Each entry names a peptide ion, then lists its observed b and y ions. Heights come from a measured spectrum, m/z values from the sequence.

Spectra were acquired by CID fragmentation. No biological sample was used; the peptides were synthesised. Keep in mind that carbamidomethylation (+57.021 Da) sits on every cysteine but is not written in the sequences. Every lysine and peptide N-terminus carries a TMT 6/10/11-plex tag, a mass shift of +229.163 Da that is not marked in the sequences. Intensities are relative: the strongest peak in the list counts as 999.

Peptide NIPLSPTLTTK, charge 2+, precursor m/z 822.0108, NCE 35
344.213|280(b1) 376.276|40(y1) 457.297|340(b2) 477.323|50(y2) 554.350|20(b3) 578.371|70(y3) 650.408|20(y10 2+) 667.434|70(b4)
691.455|30(y4) 754.466|160(b5) 792.503|20(y5) 889.556|280(y6) 952.567|20(b7) 976.588|130(y7) 1065.651|30(b8) 1089.672|30(y8)
1166.698|20(b9) 1186.724|999(y9) 1267.746|10(b10) 1299.808|50(y10)

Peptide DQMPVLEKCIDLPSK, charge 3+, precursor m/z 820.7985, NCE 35
345.197|50(b1) 376.276|40(y1) 463.308|20(y2) 473.256|80(b2) 560.361|210(y3) 604.296|100(b3) 673.445|450(y4) 700.405|90(b8 2+)
701.349|20(b4) 709.926|120(y8 2+) 774.447|30(y9 2+) 780.420|80(b9 2+) 788.472|110(y5) 800.417|40(b5) 830.989|20(y10 2+) 836.962|30(b10 2+)
894.475|999(b11 2+) 901.556|20(y6) 913.501|30(b6) 929.050|200(y12 2+) 951.017|170(b12 2+) 994.570|60(y13 2+) 1042.544|50(b7) 1058.599|50(y14 2+)
1061.586|30(y7)

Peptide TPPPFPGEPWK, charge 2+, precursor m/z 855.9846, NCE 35
331.218|70(b1) 376.276|20(y1) 471.766|50(y6 2+) 593.827|40(y8 2+) 642.353|250(y9 2+) 659.408|160(y3) 690.879|999(y10 2+) 769.445|30(b5)
942.525|120(y6) 1052.561|40(b8) 1089.593|10(y7) 1186.646|60(y8) 1283.699|40(y9) 1380.751|180(y10)